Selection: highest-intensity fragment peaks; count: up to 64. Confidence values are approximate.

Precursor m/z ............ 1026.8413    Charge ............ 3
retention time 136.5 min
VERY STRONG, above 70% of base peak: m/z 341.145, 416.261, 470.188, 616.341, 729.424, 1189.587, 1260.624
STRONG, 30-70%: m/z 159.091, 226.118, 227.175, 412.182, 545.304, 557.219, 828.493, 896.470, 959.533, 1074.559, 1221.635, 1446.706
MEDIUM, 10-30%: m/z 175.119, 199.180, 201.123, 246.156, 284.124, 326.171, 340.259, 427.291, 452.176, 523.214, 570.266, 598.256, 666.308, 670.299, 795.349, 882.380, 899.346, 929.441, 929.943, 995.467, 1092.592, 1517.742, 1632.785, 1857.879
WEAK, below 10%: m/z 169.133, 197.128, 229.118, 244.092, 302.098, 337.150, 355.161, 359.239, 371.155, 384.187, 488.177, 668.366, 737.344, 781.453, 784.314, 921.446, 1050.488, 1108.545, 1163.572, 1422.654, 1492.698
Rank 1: LIISPADADPVEPQDAWADDMVLAEGLAR (almost certain)
Modifications: none
Formula: C135H212N34O46S
Theoretical neutral mass: 3077.5016 Da
Error: +0.2 ppm
Matched intensity: 83%
Cleavages seen: 20 of 28
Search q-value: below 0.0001
Protein match: Oxidoreductase, FAD-binding protein (SPO0642, Q5LVQ8)
Protein positions: 243-271
Taxon: Ruegeria pomeroyi
Neutral mass: 3077.502 Da
Stretches of unproven order: P5-D9, P10-V11, P13-D15
What each peak is: 341.145 (internal PQD), 470.188 (internal EPQD), 1260.624 (y_12+), 729.424 (y_7+), 1189.587 (y_11+), 616.341 (y_6+), 416.261 (y_4+), 159.091 (imm. W), 412.182 (internal PQDA), 1446.706 (y_13+), 828.493 (y_8+), 227.175 (b_2+), 545.304 (y_5+), 1221.635 (b_12+), 896.470 (b_9+), 959.533 (y_9+), 226.118 (internal PQ), 1074.559 (y_10+), 175.119 (y_1+), 199.180 (a_2+), 246.156 (y_2+), 929.943 (y_17++ isotope), 284.124 (internal PAD), 326.171 (internal PVE), 666.308 (internal PVEPQD), 201.123 (internal IS), 1092.592 (b_11+), 1517.742 (y_14+), 929.441 (y_17++), 427.291 (b_4+), 1857.879 (y_17+), 340.259 (b_3+), 355.161 (internal EPQ), 197.128 (internal PV), 244.092 (internal QD), 169.133 (internal PV-CO), 337.150 (internal EPQ-H2O), 359.239 (y_3+), 371.155 (internal SPAD), 488.177 (internal WADD), 302.098 (internal DAD)
Probably mixed in: DLLSMAEELEIENASTMR, charge 2, m/z 1026.49; its peaks: 229.118 (b_2+), 921.446 (y_8+), 1050.488 (y_9+), 1163.572 (y_10+), 1492.698 (y_13+)

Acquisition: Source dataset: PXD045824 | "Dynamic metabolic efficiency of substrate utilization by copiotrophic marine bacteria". Species in the dataset: Alteromonas macleodii and Ruegeria pomeroyi DSS-3. Sample details: strain: DSS-3; material: cells; medium: glucose + acetate. Cleaved with trypsin. Data were collected on Orbitrap Fusion.